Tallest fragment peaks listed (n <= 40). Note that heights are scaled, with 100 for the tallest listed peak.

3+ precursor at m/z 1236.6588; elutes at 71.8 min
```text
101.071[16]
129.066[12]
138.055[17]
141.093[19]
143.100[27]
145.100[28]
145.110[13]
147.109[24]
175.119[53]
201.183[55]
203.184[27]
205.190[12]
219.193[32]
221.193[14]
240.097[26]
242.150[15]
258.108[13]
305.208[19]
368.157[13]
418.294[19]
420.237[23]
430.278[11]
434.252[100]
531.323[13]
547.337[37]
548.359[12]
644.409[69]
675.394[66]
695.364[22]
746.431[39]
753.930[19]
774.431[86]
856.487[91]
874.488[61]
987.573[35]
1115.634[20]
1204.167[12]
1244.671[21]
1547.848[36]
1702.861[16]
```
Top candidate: (itraq8)-ELQAQLQEQQVQVEMDMSK(itraq8)PDLTAALR (99%)
Modified residues: an iTRAQ 8-plex tag on the N-terminus and an iTRAQ 8-plex tag on K19
Calculated mass: 3706.9484 Da
Cleavages seen: 14 of 26
Organism: Homo sapiens
Order taken from the database: Q9-D16, M17-K19, P20-D21, A24-L26
Interpreted peaks: 101.07 imm. Q, 175.12 y1, 240.10 QE-H2O internal, 242.15 LQ internal, 258.11 QE internal, 420.24 y8-NH3++, 430.28 y4, 434.25 b1, 531.32 y5, 547.34 b2, 644.41 y6, 675.39 b3, 746.43 b4, 753.93 y11++, 856.49 y8, 874.49 b5, 987.57 b6, 1115.63 b7, 1244.67 b8

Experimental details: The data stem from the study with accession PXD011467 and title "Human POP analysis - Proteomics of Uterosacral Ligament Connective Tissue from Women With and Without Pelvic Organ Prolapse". The origin of the sample is Homo sapiens. Recorded for this sample: material: uterosacral ligament connective tissue. The sample was digested using trypsin. The peptides were measured on Q Exactive.